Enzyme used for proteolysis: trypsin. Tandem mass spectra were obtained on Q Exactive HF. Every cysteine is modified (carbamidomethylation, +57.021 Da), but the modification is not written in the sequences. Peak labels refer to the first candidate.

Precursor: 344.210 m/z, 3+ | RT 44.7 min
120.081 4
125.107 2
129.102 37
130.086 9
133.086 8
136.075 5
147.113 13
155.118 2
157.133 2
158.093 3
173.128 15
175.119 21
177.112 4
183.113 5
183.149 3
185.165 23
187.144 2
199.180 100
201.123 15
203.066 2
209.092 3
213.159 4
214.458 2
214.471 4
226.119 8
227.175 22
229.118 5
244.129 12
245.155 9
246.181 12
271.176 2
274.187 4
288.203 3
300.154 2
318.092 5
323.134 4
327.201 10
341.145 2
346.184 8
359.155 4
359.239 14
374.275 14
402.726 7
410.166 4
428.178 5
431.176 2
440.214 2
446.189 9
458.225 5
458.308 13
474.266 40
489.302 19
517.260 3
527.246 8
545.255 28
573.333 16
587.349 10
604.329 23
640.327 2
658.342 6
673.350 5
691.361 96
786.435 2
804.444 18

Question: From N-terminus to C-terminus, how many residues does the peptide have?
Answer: 9 residues long.

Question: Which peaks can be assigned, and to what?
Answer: a2 = 199.180, y6 = 691.361, y1-H2O = 129.102, y5 = 604.329, b2 = 227.175, y4 = 489.302, y7 = 804.444, int. LS-CO = 173.128, int. LS = 201.123, y3 = 374.275, y1 = 147.113, int. DK = 244.129, y2 = 246.181, int. SDDK = 446.189, y4++ = 245.155, y1-NH3 = 130.086, y6++ = 346.184, y7++ = 402.726, y6-H2O = 673.350, int. LS-H2O = 183.113, int. DDKV = 458.225, int. SDD = 318.092, int. DDK = 359.155, y7-H2O = 786.435, int. SD = 203.066, int. LSDD = 431.176

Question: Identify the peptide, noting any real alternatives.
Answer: IILSDDKVK (high)

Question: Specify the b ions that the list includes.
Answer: b2.

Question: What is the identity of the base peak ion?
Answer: Peak at m/z 199.180, assigned a2: the first 2 residues (II), charge 1+, minus CO.

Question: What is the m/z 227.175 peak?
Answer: The annotation at m/z 227.175 is b2, which stands for the first 2 residues (II), charge 1+.